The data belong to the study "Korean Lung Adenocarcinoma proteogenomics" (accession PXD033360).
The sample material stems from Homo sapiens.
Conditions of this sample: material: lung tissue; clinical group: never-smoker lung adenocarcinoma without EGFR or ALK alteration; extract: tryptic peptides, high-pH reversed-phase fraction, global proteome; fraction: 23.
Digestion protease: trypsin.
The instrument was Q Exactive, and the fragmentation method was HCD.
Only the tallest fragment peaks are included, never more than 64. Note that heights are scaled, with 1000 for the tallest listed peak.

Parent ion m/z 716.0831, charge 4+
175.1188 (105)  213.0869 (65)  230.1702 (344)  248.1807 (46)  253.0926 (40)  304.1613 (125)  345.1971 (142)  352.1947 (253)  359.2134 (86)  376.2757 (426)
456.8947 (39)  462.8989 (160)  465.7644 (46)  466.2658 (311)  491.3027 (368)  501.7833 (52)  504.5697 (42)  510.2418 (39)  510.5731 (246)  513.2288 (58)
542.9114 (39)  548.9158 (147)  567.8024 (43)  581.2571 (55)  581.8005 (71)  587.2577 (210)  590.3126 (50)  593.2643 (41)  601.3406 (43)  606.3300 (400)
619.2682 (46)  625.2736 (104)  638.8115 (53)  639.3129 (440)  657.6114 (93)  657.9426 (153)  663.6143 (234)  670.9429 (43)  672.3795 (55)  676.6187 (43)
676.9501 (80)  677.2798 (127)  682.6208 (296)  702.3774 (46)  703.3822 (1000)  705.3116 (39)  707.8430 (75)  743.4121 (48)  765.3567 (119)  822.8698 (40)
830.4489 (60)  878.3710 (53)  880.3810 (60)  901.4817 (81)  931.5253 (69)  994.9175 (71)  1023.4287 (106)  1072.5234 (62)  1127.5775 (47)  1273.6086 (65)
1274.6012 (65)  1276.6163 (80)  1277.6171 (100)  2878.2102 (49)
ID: (tmt)-DGK(tmt)GDAC(cam)DHDDDNDGIPDDK(tmt)
How sure: high
Mods: a TMT 6/10/11-plex tag on the N-terminus, a TMT 6/10/11-plex tag on K3, carbamidomethylation on C7 and a TMT 6/10/11-plex tag on K20
Monoisotopic mass: 2860.3026 Da
Mass error: +0.2 ppm
Backbone bonds with an ion: 16 of 19
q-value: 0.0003
Source protein: Thrombospondin-1 (THBS1, P07996)
Protein positions: 888-907
Residues the ladder does not order: G2-D5
Explained peaks: 376.2757 (y1) | 491.3027 (y2) | 606.3300 (y3) | 703.3822 (y4) | 352.1947 (y4^2) | 345.1971 (b1) | 931.5253 (b5) | 466.2658 (b5^2) | 501.7833 (b6^2) | 581.8005 (b7^2) | 1277.6171 (b8) | 639.3129 (b8^2) | 707.8430 (b9^2) | 765.3567 (b10^2) | 510.5731 (b10^3) | 822.8698 (b11^2) | 548.9158 (b11^3) | 880.3810 (b12^2) | 587.2577 (b12^3) | 625.2736 (b13^3) | 994.9175 (b14^2) | 663.6143 (b14^3) | 1023.4287 (b15^2) | 682.6208 (b15^3) | 213.0869 (internal PD) | 253.0926 (internal DH) | 230.1702 (intact tag)